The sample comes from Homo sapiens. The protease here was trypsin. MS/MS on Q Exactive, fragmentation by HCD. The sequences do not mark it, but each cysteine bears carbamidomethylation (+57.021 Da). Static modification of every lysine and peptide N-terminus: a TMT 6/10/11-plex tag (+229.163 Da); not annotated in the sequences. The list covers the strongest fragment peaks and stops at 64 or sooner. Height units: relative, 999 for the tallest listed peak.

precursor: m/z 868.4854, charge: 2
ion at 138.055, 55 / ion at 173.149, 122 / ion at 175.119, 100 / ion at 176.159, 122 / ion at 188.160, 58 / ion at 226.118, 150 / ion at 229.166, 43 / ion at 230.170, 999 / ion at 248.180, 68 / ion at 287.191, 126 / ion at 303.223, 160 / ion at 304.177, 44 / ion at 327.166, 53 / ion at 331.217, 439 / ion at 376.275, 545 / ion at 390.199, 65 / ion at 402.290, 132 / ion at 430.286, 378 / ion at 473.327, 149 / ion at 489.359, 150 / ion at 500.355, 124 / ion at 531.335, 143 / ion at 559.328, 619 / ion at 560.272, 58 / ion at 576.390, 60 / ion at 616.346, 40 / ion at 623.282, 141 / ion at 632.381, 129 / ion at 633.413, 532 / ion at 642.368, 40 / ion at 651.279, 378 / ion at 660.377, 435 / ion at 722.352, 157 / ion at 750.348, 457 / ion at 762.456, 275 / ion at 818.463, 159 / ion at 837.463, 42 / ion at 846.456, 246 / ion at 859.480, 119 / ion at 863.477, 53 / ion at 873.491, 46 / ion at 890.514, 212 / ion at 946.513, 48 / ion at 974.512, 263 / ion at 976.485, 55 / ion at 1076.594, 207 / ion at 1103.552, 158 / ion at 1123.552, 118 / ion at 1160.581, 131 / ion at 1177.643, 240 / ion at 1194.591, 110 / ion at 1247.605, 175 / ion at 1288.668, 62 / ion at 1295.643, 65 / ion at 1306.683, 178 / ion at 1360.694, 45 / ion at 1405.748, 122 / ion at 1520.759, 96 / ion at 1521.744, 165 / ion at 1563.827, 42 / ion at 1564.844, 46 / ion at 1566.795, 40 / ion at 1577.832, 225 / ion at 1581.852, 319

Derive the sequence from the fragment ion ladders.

Precursor m/z 868.4854, charge 2+, neutral mass 1734.956 Da.

Reading the y ions from the C-terminus, with water plus a proton (19.018) as the start:
y1 376.275: +357.257 = K(+229.16)
y2 489.359: +113.084 = L/I
y3 576.390: +87.031 = S
y4 633.413: +57.023 = G
y5 762.456: +129.043 = E
y6 890.514: +128.058 = Q
y7 1076.594: +186.080 = W
y8 1177.643: +101.049 = T
y9 1306.683: +129.040 = E
y10 1405.748: +99.065 = V
Remainder from the last y ion to MH+: 330.22 = T with the terminal +229.16

Start at 1.007 (a proton) and follow the b series from the N-terminus:
b1 331.217: +330.210 = T with the terminal +229.16
b2 430.286: +99.069 = V
b3 559.328: +129.042 = E
b4 660.377: +101.049 = T
b5 846.456: +186.079 = W
b6 974.512: +128.056 = Q
b7 1103.552: +129.040 = E
b8 1160.581: +57.029 = G
b9 1247.605: +87.024 = S
b10 1360.694: +113.089 = L/I
Last b ion to whole peptide (MH+, less water): 357.26 = K(+229.16)

For the matched peptide, TVETWQEGSLK, the calculated mass is 1734.956 Da. The mass differences alone cannot distinguish L from I.

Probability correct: 0.99
What each peak is: 230.170 [intact tag] | 303.223 [a1] | 331.217 [b1] | 376.275 [y1] | 402.290 [a2] | 430.286 [b2] | 489.359 [y2] | 531.335 [a3] | 559.328 [b3] | 576.390 [y3] | 632.381 [a4] | 633.413 [y4] | 642.368 [b4-H2O] | 660.377 [b4] | 762.456 [y5] | 818.463 [a5] | 846.456 [b5] | 859.480 [parent-H2O^2+] | 873.491 [y6-NH3] | 890.514 [y6] | 946.513 [a6] | 974.512 [b6] | 1076.594 [y7] | 1103.552 [b7] | 1160.581 [b8] | 1177.643 [y8] | 1247.605 [b9] | 1288.668 [y9-H2O] | 1306.683 [y9] | 1360.694 [b10] | 1405.748 [y10]